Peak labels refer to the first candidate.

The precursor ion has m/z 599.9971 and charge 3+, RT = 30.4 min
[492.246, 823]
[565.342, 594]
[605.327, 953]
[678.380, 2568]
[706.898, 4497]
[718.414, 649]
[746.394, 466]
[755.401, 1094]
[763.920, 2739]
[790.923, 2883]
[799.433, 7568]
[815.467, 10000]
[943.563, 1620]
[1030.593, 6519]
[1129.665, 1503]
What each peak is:
492.246	y4
605.327	y5 +L
718.414	y6 +L
815.467	y7 +P
943.563	y8 +K
1030.593	y9 +S
1129.665	y10 +V
565.342	y10++
678.380	y12++ +PE
706.898	y13++ +G
763.920	y14++ +N
799.433	y15++ +A
755.401	y14-NH3++
790.923	y15-NH3++
Best hit: SLANGPEVSKPLLETSR, 99%
Precursor error: +3.5 ppm; Explained intensity: 99%; Bond coverage: 11 of 16; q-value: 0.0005; Measured neutral mass: 1796.969 Da

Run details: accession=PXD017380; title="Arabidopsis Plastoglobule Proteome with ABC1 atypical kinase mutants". Derived from Arabidopsis thaliana. Sample details: strain: Col-0; time: 2.5 weeks growth; medium: soil, 16 hour photoperiod. The protease used was trypsin. Tandem mass spectra were obtained on Q Exactive.